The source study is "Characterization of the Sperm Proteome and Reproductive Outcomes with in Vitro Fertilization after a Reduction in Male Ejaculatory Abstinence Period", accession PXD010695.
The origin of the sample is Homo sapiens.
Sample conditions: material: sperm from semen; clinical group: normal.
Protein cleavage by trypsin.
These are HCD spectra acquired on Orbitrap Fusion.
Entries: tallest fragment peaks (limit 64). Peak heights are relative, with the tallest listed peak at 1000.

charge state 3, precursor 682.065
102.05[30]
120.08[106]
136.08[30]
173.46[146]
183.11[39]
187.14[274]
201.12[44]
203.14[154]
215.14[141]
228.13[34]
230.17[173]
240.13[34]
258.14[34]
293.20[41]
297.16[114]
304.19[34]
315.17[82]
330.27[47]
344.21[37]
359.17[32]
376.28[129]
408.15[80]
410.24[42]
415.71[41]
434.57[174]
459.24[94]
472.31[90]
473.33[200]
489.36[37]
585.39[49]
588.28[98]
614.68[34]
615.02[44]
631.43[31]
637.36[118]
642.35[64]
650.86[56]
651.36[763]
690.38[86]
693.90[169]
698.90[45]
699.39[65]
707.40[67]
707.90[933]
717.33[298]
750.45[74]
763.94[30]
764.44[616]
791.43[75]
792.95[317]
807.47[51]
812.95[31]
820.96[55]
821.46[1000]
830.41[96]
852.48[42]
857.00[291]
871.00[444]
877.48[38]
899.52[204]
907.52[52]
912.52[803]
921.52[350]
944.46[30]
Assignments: y2 +IA at 203.14, y3 +T at 304.19, b1 +[+229.1629]-N at 344.21, b2 +D at 459.24, b3 +E at 588.28, b4 +E at 717.33, b5 +L at 830.41, b6 +N at 944.46, b7++ +K[+229.1629] at 651.36, b8++ +L at 707.90, b9++ +L at 764.44, b10++ +G at 792.95, b11++ +G at 821.46, b12++ +V at 871.00, b13++ +T at 921.52, b7-H2O++ at 642.35, b8-H2O++ at 698.90, b8-NH3++ at 699.39, b11-NH3++ at 812.95, b13-H2O++ at 912.52, internal-VT-H2O at 183.11, internal-TI-CO at 187.14, internal-VT at 201.12, internal-TI at 215.14, internal-LN at 228.13, internal-GVT-H2O at 240.13, internal-GVT at 258.14, internal-GGVT at 315.17, internal-NK[+229.1629] at 472.31, internal-LNK[+229.1629] at 585.39, imm. E at 102.05, cleaved tag at 230.17
Plausible peptides:
* [+229.1629]-NDEELNK[+229.1629]LLGGVTIA, very high
Modifications: a TMT 6/10/11-plex tag on the N-terminus and a TMT 6/10/11-plex tag on K7
Theoretical neutral mass: 2043.1618 Da
Explained intensity: 73%
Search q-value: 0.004
Observed mass: 2043.173 Da
Peptide ends: one end was not made by the enzyme